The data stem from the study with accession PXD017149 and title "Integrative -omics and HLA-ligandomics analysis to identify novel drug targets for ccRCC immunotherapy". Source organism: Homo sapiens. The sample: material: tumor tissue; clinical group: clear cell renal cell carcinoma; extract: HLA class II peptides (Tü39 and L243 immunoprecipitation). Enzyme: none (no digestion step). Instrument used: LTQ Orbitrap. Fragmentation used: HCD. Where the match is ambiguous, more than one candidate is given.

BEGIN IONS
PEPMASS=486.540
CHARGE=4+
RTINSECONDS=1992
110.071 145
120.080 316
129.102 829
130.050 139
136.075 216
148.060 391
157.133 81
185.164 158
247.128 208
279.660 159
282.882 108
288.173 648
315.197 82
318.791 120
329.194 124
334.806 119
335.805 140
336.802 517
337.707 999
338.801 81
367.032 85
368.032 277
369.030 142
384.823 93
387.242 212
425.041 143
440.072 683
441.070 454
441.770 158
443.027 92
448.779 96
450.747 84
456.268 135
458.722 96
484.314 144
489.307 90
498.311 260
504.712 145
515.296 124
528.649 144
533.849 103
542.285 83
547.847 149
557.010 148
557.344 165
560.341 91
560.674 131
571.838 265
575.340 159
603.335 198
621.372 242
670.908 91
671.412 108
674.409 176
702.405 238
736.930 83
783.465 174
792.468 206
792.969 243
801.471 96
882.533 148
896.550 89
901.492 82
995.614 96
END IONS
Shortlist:
- RKNGFVVLKGRPCKIVE (confidence 99%)
Modified residues: none; Monoisotopic mass: 1942.1299 Da; Cleavages seen: 9 of 16; Measured neutral mass: 1942.131 Da; Order not fixed by the main ion series: R1-G4, G10-K14
Peak identities: 120.080 imm(F); 130.050 y1-H2O; 148.060 y1; 247.128 y2; 448.779 b8-H2O(2+); 456.268 b4; 515.296 y9(2+); 528.649 b14(3+); 571.838 y10(2+); 575.340 a5; 603.335 b5; 621.372 y11(2+); 670.908 y12(2+); 671.412 y12(2+) M+1; 674.409 a6; 702.405 b6; 783.465 b7-H2O; 792.468 b14(2+); 792.969 b14(2+) M+1; 801.471 b7; 896.550 b8-H2O; 901.492 y8